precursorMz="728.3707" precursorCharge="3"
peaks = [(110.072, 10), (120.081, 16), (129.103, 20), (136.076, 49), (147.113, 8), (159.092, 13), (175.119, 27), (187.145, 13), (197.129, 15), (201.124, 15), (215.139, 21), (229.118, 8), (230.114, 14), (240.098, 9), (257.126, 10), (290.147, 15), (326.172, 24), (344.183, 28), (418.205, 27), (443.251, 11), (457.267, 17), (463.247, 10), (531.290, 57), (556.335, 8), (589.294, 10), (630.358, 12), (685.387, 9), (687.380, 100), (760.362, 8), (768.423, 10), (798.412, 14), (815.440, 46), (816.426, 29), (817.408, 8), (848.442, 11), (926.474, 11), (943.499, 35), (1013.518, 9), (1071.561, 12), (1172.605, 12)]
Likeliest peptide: LTELVEYYTQQQGVLQDR
Reliability: 99%
Molecular formula: C96H151N25O33
Calculated monoisotopic mass: 2182.0906 Da
Matched intensity: 80%
Cleavages seen: 15 of 17
Protein's organism: Homo sapiens
Observed mass: 2182.090 Da
Fragment ions:
136.076,imm Y
175.119,y1
187.145,a2
197.129,b2-18
201.124,VE-28 internal
215.139,b2
229.118,VE internal
230.114,TQ internal
257.126,QQ internal
290.147,y2
326.172,b3-18
344.183,b3
418.205,y3
443.251,TELV internal
457.267,b4
463.247,y8-18(2+)
531.290,y4
556.335,b5
630.358,y5
687.380,y6
798.412,y7-17
815.440,y7
848.442,b7
926.474,y8-17
943.499,y8
1071.561,y9
1172.605,y10

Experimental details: Organism: Homo sapiens. Fragmentation type: HCD.